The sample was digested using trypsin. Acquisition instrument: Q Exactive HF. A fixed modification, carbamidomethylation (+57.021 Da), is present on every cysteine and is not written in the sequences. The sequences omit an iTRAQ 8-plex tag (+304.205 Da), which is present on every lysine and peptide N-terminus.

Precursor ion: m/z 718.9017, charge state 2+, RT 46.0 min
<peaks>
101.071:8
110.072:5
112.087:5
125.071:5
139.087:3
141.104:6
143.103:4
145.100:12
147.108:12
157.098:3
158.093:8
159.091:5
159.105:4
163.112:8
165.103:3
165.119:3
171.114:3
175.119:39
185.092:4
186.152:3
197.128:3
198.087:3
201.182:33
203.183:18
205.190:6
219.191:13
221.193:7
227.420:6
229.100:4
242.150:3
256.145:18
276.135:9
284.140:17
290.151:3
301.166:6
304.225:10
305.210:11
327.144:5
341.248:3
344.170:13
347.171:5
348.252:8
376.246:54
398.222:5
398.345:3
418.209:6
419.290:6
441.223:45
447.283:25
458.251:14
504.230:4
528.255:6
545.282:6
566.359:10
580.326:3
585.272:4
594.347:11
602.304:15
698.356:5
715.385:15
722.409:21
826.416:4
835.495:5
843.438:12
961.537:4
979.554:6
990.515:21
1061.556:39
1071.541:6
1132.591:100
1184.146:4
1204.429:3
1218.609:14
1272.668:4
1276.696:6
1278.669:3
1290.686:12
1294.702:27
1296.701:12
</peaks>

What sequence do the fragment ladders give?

The precursor at m/z 718.9017, charge 2+, has a neutral mass of 1435.789 Da.

y series from the C-terminal end, starting value H2O + H+ (19.018):
y1 175.119: +156.101 = R
y3 458.251: +283.132 = tentatively P + W, order unknown
y4 545.282: +87.031 = S
y5 602.304: +57.022 = G
y6 715.385: +113.081 = L/I
y7 843.438: +128.053 = Q
y8 990.515: +147.077 = F
y9 1061.556: +71.041 = A
Step from the final y ion to the whole peptide (MH+): 375.24 = A with the terminal +304.21

b series from the N-terminal end, starting value H+ (1.007):
b1 376.246: +375.239 = A with the terminal +304.21
b2 447.283: +71.037 = A
b3 594.347: +147.064 = F
b4 722.409: +128.062 = Q
b5 835.495: +113.086 = L/I
b7 979.554: +144.059 = tentatively G + S, order unknown
Delta mass, final b ion to full peptide (MH+ minus water): 439.23 = an unread stretch

So far the sequence reads AAFQLGS[283.132]R, with masses in place of the unread parts. I and L are not distinguished.

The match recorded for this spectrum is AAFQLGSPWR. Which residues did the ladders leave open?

PW accounts for the 283.132 gap (calc. 283.132).
The whole peptide comes to 1435.788 Da, against 1435.789 measured.

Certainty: 0.99
Identified fragments:
175.119 → y1
458.251 → y3
545.282 → y4
602.304 → y5
715.385 → y6
843.438 → y7
990.515 → y8
1061.556 → y9
376.246 → b1
447.283 → b2
594.347 → b3
722.409 → b4
835.495 → b5
979.554 → b7
158.093 → y1-NH3
344.170 → y2-NH3
441.223 → y3-NH3
528.255 → y4-NH3
585.272 → y5-NH3
698.356 → y6-NH3
826.416 → y7-NH3
961.537 → b7-H2O
348.252 → a1
419.290 → a2
566.359 → a3
157.098 → int. SP-CO
171.114 → int. LG
185.092 → int. SP
242.150 → int. QL
256.145 → int. PW-CO
276.135 → int. FQ
284.140 → int. PW
347.171 → int. AFQ
101.071 → imm. Q
112.087 → imm. R-NH3
159.091 → imm. W
305.210 → cleaved tag